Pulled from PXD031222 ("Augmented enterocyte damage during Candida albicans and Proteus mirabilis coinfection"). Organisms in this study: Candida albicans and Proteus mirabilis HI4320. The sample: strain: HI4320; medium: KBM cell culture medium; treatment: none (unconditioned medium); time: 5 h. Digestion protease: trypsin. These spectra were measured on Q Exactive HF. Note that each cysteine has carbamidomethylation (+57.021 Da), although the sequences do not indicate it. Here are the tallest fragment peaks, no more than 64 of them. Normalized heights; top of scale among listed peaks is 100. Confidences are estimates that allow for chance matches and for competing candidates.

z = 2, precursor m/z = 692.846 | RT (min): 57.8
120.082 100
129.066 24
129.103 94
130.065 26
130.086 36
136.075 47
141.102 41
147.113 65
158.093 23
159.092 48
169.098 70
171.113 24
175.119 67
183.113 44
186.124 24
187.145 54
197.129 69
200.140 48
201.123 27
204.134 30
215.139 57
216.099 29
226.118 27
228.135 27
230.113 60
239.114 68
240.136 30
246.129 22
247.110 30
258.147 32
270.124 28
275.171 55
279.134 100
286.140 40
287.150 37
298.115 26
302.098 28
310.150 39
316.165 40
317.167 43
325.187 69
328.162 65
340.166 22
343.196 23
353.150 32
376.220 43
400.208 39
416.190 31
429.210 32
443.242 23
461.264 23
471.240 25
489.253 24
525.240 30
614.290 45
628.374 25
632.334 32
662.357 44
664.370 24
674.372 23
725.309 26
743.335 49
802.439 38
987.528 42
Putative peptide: ITQWLEANTHTA
Estimated confidence: high, 99%
Calculated mass: 1383.6783 Da
Explained intensity: 23%
Bond coverage: 6 of 11
Protein: Glycerol-3-phosphate dehydrogenase (glpD, B4EZN2)
Taxon: Proteus mirabilis
Order not shown by the fragments: I1-T2, W4-L5, A7-N8, H10-A12
Marked peaks:
120.082 100 ?
129.066 24 ?
129.103 94 ?
130.065 26 ?
130.086 36 ?
136.075 47 ?
141.102 41 ?
147.113 65 ?
158.093 23 ?
159.092 48 imm. W
169.098 70 ?
171.113 24 ?
175.119 67 ?
183.113 44 ?
186.124 24 ?
187.145 54 a2
197.129 69 b2-H2O
200.140 48 ?
201.123 27 ?
204.134 30 ?
215.139 57 b2
216.099 29 ?
226.118 27 ?
228.135 27 ?
230.113 60 ?
239.114 68 ?
240.136 30 ?
246.129 22 ?
247.110 30 ?
258.147 32 ?
270.124 28 ?
275.171 55 ?
279.134 100 ?
286.140 40 ?
287.150 37 ?
298.115 26 ?
302.098 28 ?
310.150 39 y3-H2O
316.165 40 ?
317.167 43 ?
325.187 69 b3-H2O
328.162 65 y3
340.166 22 ?
343.196 23 b3
353.150 32 ?
376.220 43 ?
400.208 39 ?
416.190 31 int TQW
429.210 32 y4
443.242 23 ?
461.264 23 ?
471.240 25 ?
489.253 24 ?
525.240 30 y5-H2O
614.290 45 y6
628.374 25 ?
632.334 32 ?
662.357 44 ?
664.370 24 ?
674.372 23 ?
725.309 26 ?
743.335 49 y7
802.439 38 ?
987.528 42 ?